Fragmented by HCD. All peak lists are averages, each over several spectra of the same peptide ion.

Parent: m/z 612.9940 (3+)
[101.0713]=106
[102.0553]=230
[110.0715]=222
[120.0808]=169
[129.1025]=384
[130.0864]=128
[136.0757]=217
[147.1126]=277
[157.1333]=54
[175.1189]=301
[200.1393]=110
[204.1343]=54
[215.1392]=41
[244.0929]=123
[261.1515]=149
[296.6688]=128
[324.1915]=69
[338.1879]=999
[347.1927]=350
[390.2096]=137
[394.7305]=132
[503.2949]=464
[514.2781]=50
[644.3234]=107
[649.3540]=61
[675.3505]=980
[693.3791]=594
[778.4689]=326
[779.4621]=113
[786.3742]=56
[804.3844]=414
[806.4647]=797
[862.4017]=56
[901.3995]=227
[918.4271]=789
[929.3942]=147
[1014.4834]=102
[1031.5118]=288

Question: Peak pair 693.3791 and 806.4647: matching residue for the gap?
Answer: They sit 113.0856 apart, and that matches leucine or isoleucine (L/I) (residue mass 113.0841).

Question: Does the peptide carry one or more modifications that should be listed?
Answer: Modifications to report: none.

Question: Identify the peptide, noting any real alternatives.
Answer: RHLNATIINEGDINTR (0.99)

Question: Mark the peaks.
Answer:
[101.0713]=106 ?
[102.0553]=230 imm. E
[110.0715]=222 imm. H
[120.0808]=169 ?
[129.1025]=384 ?
[130.0864]=128 ?
[136.0757]=217 ?
[147.1126]=277 ?
[157.1333]=54 ?
[175.1189]=301 y(1)
[200.1393]=110 ?
[204.1343]=54 ?
[215.1392]=41 int. TI
[244.0929]=123 int. NE
[261.1515]=149 b(4)++
[296.6688]=128 b(5)++
[324.1915]=69 ?
[338.1879]=999 ?
[347.1927]=350 b(6)++
[390.2096]=137 y(3)
[394.7305]=132 b(7)-H2O++
[503.2949]=464 y(4)
[514.2781]=50 ?
[644.3234]=107 ?
[649.3540]=61 ?
[675.3505]=980 ?
[693.3791]=594 b(6)
[778.4689]=326 a(7)
[779.4621]=113 a(7) 13C
[786.3742]=56 y(7)-H2O
[804.3844]=414 y(7)
[806.4647]=797 b(7)
[862.4017]=56 ?
[901.3995]=227 y(8)-NH3
[918.4271]=789 y(8)
[929.3942]=147 ?
[1014.4834]=102 y(9)-NH3
[1031.5118]=288 y(9)

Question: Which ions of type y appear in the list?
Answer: y1, y3, y4, y7, y8 and y9.

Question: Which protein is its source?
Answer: Phosphate acetyltransferase (pta, P0A9M8), residues 237 to 252.

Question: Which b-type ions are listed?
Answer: b4, b5, b6 and b7.

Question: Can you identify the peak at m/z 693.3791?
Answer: The identity of the m/z 693.3791 peak is b(6): the first 6 residues (RHLNAT), charge 1+.